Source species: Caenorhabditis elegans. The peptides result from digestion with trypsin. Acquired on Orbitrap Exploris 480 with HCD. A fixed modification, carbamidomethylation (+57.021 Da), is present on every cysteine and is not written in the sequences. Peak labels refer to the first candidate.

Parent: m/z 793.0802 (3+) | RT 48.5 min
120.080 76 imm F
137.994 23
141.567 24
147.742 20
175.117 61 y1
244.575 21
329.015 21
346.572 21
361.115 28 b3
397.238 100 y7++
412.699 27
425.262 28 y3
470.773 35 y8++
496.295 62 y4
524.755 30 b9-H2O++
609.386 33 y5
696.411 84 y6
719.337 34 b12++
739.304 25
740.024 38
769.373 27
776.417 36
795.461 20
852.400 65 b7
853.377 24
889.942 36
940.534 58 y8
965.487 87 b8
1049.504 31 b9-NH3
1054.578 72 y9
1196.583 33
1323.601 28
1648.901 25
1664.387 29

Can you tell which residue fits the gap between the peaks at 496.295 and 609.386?
A gap of 113.091 fits leucine or isoleucine (L/I), residue mass 113.084.

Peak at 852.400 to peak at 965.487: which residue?
The peaks are 113.087 apart, matching leucine or isoleucine (L/I) with residue mass 113.084.

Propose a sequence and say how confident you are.
CEALHQLLTEQNFPSIAIHR [probable]

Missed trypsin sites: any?
Missed sites: 0.

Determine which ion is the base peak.
The ion y7++ accounts for m/z 397.238: the last 7 residues (PSIAIHR), charge 2+.